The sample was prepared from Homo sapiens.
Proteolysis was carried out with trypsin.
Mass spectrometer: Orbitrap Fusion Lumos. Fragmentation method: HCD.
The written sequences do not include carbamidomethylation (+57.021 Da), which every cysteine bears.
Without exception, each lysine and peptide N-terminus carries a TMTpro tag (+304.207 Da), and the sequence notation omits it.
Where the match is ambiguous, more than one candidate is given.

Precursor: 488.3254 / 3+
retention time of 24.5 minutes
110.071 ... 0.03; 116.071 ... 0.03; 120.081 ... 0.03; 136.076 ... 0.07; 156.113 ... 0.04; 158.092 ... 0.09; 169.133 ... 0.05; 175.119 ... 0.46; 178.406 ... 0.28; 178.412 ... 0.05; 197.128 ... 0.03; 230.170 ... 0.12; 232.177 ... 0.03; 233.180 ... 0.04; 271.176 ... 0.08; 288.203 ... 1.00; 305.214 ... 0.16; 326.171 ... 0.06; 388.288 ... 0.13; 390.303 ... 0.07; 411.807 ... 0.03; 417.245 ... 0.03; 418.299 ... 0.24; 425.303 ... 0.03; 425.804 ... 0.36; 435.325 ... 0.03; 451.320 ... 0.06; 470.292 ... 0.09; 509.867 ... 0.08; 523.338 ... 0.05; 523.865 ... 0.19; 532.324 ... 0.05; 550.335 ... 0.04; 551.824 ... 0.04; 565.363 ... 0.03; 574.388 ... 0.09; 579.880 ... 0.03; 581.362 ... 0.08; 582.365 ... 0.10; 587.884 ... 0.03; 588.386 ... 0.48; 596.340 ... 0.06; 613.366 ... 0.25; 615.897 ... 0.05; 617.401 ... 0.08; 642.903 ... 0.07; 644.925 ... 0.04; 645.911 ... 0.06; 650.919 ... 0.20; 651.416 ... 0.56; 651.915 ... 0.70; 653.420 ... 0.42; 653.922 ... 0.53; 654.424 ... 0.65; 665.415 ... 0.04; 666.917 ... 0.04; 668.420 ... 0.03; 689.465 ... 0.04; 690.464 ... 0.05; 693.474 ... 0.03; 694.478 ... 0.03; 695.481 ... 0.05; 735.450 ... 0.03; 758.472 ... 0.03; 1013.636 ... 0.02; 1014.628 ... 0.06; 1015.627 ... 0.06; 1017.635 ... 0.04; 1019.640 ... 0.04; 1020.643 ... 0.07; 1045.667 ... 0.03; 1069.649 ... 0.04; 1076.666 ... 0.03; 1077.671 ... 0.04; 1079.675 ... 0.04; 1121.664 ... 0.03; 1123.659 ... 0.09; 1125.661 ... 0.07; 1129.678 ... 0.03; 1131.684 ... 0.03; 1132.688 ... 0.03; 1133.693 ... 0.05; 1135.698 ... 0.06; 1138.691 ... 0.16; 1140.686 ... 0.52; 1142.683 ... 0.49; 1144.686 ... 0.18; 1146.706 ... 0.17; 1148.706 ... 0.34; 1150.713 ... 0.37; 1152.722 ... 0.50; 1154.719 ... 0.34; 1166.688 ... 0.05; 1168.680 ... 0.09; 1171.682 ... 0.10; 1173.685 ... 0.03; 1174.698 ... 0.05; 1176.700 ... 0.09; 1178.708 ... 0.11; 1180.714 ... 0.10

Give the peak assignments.
- y1-NH3, 158.092
- y1, 175.119
- y2-NH3, 271.176
- y2, 288.203
- intact tag, 305.214
- internal PVE, 326.171
- a1, 390.303
- y3, 417.245
- b1, 418.299
- b2^2, 425.804
- y6^2, 523.338
- b4^2, 523.865
- b5^2, 588.386
- y5-NH3, 596.340
- y5, 613.366
- b6^2, 644.925
- internal KPVE, 758.472
- y6, 1045.667

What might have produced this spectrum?
#1 LKPVELR (90%)